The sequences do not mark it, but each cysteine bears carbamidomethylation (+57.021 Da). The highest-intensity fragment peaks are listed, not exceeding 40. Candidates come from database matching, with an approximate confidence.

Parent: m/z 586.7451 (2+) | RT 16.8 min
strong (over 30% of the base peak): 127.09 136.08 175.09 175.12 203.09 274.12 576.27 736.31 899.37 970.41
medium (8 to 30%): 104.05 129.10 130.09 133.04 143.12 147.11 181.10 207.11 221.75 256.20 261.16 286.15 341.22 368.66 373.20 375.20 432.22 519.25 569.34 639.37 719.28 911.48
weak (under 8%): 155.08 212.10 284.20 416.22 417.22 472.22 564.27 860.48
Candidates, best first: {"AMAYCGSGNNK": "99%"}
Calculated monoisotopic mass: 1171.4750 Da
Precursor error: +0.5 ppm
Share of listed intensity explained: 64%
Bonds covered: 9 of 10
Source protein: 26S proteasome non-ATPase regulatory subunit 1 (PSMD1, Q99460)
Protein positions: 587-597
Order not fixed by the main ion series: A1-M2
Fragment annotation: [(104.05, "imm. M"), (129.10, "y(1)-H2O"), (130.09, "y(1)-NH3"), (133.04, "imm. C(cam)"), (136.08, "imm. Y"), (147.11, "y(1)"), (175.09, "a(2)"), (203.09, "b(2)"), (261.16, "y(2)"), (274.12, "b(3)"), (368.66, "y(7)++"), (375.20, "y(3)"), (432.22, "y(4)"), (519.25, "y(5)"), (576.27, "y(6)"), (719.28, "y(7)-NH3"), (736.31, "y(7)"), (899.37, "y(8)"), (970.41, "y(9)")]

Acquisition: Organism: Homo sapiens. Sample conditions: material: liver tissue; method: LC-MS/MS, Q Exactive HF. Precursor fragmentation: HCD.